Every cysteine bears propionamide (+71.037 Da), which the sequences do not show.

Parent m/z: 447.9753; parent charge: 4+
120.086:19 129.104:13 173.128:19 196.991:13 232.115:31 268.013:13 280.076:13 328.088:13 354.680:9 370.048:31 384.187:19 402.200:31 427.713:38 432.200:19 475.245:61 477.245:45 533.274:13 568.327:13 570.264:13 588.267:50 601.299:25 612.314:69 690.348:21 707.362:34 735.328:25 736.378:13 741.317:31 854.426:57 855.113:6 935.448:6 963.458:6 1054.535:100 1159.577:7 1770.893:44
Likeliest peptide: KTGDWFTVLEHYHR, probability 90%
Chemical formula: C83H117N23O22
Mass error: -1.3 ppm
Intensity explained: 52%
Measured neutral mass: 1787.872 Da
Residues whose order the peaks leave open: K1-D4, L9-H11, Y12-R14
Fragment annotation: 1054.535 y8, 475.245 y3, 854.426 y6, 588.267 b5, 477.245 y7(2+), 427.713 y6(2+), 402.200 b4, 601.299 y9(2+), 735.328 b6, 384.187 b4-H2O, 570.264 b5-H2O, 1159.577 b10-H2O, 935.448 b8

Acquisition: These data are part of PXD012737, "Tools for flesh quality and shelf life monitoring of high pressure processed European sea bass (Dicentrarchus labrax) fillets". The origin of the sample is Dicentrarchus labrax. Sample details: run type: pooled QC. The protease here was trypsin. The measurements were made on TripleTOF 5600.